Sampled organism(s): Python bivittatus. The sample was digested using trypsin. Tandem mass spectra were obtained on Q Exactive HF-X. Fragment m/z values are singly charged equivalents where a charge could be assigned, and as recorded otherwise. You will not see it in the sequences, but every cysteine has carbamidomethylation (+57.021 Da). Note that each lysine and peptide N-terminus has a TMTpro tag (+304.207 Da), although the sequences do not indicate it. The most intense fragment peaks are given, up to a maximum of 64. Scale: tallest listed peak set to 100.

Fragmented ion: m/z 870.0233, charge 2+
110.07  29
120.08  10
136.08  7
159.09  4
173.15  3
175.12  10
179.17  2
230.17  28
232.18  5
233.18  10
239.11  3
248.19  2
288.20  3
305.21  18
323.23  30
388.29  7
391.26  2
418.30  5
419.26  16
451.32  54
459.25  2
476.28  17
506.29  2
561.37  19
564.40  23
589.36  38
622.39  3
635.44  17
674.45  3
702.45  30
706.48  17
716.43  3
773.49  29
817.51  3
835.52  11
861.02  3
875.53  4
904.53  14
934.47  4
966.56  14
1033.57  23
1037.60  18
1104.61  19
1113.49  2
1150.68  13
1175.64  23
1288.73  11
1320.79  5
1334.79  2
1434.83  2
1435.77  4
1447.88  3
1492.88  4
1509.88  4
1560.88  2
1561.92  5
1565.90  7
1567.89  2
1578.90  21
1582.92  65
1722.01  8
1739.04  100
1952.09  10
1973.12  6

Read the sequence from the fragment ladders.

Precursor m/z 870.0233, charge 2+, neutral mass 1738.032 Da.

y ions: C-terminus first, starting mass water plus a proton (19.018):
y1 451.32: +432.30 = K(+304.21)
y2 564.40: +113.08 = L/I
y3 635.44: +71.04 = A
y4 706.48: +71.04 = A
y5 835.52: +129.04 = E
y6 966.56: +131.04 = M
y7 1037.60: +71.04 = A
y8 1150.68: +113.08 = L/I
y10 1320.79: +170.11 = a gap that could be A + V, or G + L/I
Step from the last y ion to MH+: 418.25 = N with the terminal +304.21

Take a proton (1.007) as the start and read the b series from the N-terminus:
b1 419.26: +418.25 = N with the terminal +304.21
b2 476.28: +57.02 = G
b3 589.36: +113.08 = L/I
b4 702.45: +113.09 = L/I
b5 773.49: +71.04 = A
b6 904.53: +131.04 = M
b7 1033.57: +129.04 = E
b8 1104.61: +71.04 = A
b9 1175.64: +71.03 = A
b10 1288.73: +113.09 = L/I
What remains between the final b ion and the whole peptide (MH+, less water)? 432.30 = K(+304.21)

Assigned peptide NGIIAMEAALK, theoretical mass 1738.031 Da. The mass differences alone cannot distinguish L from I.

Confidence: 99%
Peak annotations:
intact tag 305.21
a1 391.26
b1 419.26
y1 451.32
b2 476.28
a3 561.37
y2 564.40
b3 589.36
y3 635.44
a4 674.45
b4 702.45
y4 706.48
b5 773.49
y5-H2O 817.51
y5 835.52
precursor-H2O++ 861.02
b6 904.53
y6 966.56
b7 1033.57
y7 1037.60
b8 1104.61
y8 1150.68
b9 1175.64
b10 1288.73
y10 1320.79
precursor 1739.04